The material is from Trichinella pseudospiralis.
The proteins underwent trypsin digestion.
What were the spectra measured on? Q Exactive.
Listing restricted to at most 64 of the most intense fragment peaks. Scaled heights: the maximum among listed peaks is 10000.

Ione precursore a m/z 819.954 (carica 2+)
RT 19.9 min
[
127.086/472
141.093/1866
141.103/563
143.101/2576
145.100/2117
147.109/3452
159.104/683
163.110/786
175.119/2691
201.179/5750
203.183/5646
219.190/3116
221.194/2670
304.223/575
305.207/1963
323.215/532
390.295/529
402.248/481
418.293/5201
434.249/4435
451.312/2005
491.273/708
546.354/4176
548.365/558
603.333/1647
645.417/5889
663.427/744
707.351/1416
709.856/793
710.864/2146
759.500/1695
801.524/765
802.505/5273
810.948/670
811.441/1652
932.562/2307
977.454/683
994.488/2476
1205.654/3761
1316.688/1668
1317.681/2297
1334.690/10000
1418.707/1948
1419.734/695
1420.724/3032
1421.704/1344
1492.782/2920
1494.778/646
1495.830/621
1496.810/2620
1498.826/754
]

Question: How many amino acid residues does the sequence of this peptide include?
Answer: 9 residues.

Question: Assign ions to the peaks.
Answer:
y1: 451.312
y2: 548.365
y3: 645.417
y4: 801.524
y5: 932.562
y8: 1205.654
y8^2: 603.333
b1: 434.249
b2: 491.273
b4: 707.351
b6: 994.488
b6-NH3: 977.454
parent-H2O^2: 810.948
parent-NH3^2: 811.441

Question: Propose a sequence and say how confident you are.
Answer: {"[iTRAQ8plex]-EGSEMRPPK[iTRAQ8plex]": "high, 99%"}

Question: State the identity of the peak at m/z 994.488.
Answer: m/z 994.488: b6, the first 6 residues (EGSEMR), charge 1+.

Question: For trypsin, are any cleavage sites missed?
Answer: No missed cleavages.

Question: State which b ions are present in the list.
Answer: b1, b2, b4 and b6.